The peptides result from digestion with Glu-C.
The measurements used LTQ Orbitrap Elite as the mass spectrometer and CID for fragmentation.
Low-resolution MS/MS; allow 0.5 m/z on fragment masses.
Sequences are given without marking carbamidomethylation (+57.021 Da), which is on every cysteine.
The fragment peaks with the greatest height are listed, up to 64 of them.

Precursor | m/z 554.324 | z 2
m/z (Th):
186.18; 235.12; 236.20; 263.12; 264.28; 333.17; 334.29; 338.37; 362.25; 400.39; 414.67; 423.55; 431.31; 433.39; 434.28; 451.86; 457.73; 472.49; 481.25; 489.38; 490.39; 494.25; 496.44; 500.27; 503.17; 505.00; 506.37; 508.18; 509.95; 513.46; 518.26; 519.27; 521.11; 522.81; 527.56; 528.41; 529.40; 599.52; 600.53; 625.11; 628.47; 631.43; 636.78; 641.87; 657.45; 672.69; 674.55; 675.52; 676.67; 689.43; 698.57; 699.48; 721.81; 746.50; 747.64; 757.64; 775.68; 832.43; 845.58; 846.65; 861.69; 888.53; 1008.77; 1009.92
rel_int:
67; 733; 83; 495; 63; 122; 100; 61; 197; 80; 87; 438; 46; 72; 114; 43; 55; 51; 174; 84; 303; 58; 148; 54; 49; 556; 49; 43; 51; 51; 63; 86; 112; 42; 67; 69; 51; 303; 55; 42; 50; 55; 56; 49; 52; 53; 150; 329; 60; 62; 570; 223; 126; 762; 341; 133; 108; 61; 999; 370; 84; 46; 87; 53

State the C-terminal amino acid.
The residue is glutamate (E).

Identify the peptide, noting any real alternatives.
VYVAKLTGKE (99%)

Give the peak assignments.
333.17 is y3+; 434.28 is y4+; 675.52 is y6+; 746.50 is y7+; 845.58 is y8+; 423.55 is y8++; 1008.77 is y9+; 505.00 is y9++; 263.12 is b2+; 362.25 is b3+; 433.39 is b4+; 674.55 is b6+; 775.68 is b7+; 832.43 is b8+; 757.64 is b7-H2O+; 235.12 is a2+; 676.67 is y6+ isotope; 747.64 is y7+ isotope; 846.65 is y8+ isotope; 1009.92 is y9+ isotope